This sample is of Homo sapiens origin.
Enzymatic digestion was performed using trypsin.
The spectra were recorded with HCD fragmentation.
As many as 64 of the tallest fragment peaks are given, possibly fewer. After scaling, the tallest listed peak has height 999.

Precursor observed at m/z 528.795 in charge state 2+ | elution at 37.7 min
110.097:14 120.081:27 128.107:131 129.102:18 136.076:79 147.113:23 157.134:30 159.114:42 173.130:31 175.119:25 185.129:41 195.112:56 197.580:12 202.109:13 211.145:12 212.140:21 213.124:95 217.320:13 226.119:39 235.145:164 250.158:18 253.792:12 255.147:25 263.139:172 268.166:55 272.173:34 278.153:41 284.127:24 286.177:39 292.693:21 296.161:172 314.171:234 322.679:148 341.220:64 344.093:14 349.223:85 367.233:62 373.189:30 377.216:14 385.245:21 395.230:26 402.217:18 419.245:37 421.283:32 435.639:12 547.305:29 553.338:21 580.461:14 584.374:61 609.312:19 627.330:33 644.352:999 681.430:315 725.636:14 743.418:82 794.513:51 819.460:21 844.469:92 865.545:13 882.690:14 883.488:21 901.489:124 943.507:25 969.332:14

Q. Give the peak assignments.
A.
644.35	y5
314.17	b3
296.16	b3-H2O
322.68	y5²⁺
128.11	a1
901.49	y8
213.12	b2
844.47	y7
743.42	y6
195.11	b2-H2O
185.13	a2
286.18	a3
226.12	internal PQ
419.25	y3
272.17	y2
627.33	y5-NH3
373.19	internal PQF
547.31	y4
120.08	imm(F)
395.23	b4-H2O
175.12	y1
255.15	y2-NH3
402.22	y3-NH3

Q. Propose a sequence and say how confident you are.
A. [Acetyl]-LGTVPQFPR
How sure: 0.99
Other candidates: none

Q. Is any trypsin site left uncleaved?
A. No missed cleavages.

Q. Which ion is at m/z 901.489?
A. The peak at m/z 901.489 is the ion y8, which here means the last 8 residues (GTVPQFPR), charge 1+.

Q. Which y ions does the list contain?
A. y1, y2, y3, y4, y5, y6, y7 and y8.

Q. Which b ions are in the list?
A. b2 and b3.